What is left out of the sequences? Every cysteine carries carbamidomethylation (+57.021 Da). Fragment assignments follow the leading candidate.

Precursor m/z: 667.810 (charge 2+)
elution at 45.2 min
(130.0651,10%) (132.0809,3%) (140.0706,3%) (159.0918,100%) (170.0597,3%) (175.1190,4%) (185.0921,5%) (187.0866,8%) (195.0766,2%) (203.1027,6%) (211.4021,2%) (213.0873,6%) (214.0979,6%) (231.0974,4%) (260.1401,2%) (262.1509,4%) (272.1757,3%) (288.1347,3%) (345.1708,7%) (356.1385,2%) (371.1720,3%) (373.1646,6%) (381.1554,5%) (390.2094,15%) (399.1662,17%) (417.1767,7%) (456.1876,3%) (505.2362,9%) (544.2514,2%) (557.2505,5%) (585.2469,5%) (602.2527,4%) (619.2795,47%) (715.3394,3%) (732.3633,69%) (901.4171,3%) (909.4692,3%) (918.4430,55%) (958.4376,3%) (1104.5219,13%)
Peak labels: 159.0918 = immonium W; 175.1190 = y1; 203.1027 = a2; 213.0873 = b2-H2O; 231.0974 = b2; 260.1401 = TW-CO internal; 262.1509 = y2; 288.1347 = TW internal; 345.1708 = WW-CO internal; 373.1646 = WW internal; 390.2094 = y3; 399.1662 = b3-H2O; 417.1767 = b3; 505.2362 = y4; 544.2514 = y8-NH3^2+; 585.2469 = b4-H2O; 602.2527 = y5-NH3; 619.2795 = y5; 715.3394 = y6-NH3; 732.3633 = y6; 901.4171 = y7-NH3; 918.4430 = y7; 1104.5219 = y8
Proposed peptide: ETWWLNDQSR - near certain, 99%
Molecular formula: C59H83N17O19
Intensity explained: 85%
Bonds covered: 8 of 9
Organism: Synechocystis sp.

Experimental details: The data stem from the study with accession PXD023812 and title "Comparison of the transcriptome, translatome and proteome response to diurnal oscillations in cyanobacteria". Organism of origin: Synechocystis sp. PCC 6803 substr. GT-I. The sample: strain: PCC 6803 substrain GT-I; material: cells; medium: BG-11; setting: turbidostat photobioreactor, artificial day-night light regime, 7% CO2. Enzymatic digestion was performed using trypsin. Instrument: Q Exactive HF, HCD.